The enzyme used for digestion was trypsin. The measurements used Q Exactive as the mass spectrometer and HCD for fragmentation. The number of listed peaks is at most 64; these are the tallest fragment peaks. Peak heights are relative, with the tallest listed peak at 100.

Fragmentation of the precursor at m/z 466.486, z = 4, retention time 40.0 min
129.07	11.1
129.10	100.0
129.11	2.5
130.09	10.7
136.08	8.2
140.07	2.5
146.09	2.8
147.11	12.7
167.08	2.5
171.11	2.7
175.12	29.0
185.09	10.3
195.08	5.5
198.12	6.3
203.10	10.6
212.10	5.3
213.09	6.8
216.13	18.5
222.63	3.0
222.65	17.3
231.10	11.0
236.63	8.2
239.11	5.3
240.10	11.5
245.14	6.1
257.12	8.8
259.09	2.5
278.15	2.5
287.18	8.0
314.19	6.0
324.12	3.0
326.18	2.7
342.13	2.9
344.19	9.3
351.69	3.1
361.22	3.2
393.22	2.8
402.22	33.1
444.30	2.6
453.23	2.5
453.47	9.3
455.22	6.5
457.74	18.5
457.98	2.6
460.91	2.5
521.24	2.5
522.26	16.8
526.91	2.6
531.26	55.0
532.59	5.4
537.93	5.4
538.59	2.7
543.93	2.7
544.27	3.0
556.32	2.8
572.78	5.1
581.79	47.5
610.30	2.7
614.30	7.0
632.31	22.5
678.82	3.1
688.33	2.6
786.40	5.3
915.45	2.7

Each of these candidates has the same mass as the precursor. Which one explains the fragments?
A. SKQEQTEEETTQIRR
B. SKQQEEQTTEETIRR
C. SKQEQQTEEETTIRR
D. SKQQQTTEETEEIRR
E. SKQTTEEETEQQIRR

Answer: D
How many b and y ions does each candidate match? 5 for A, 7 for B, 5 for C, 12 for D and 5 for E.

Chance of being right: 99%
Identified fragments: 129.11 -> imm R, 175.12 -> y1, 185.09 -> int(TT-H2O), 198.12 -> b2-H2O, 203.10 -> int(TT), 213.09 -> int(TE-H2O), 216.13 -> b2, 222.65 -> y3^2, 231.10 -> int(TE), 236.63 -> b4^2, 257.12 -> int(QQ), 259.09 -> int(EE), 287.18 -> y4^2, 314.19 -> y2-NH3, 326.18 -> b3-H2O, 344.19 -> b3, 351.69 -> y5^2, 393.22 -> y6-H2O^2, 402.22 -> y6^2, 444.30 -> y3, 455.22 -> b4-NH3, 457.74 -> y7-H2O^2, 522.26 -> y8-H2O^2, 531.26 -> y8^2, 556.32 -> y4-NH3, 572.78 -> y9-H2O^2, 581.79 -> y9^2, 632.31 -> y10^2, 786.40 -> y6-NH3, 915.45 -> y7-NH3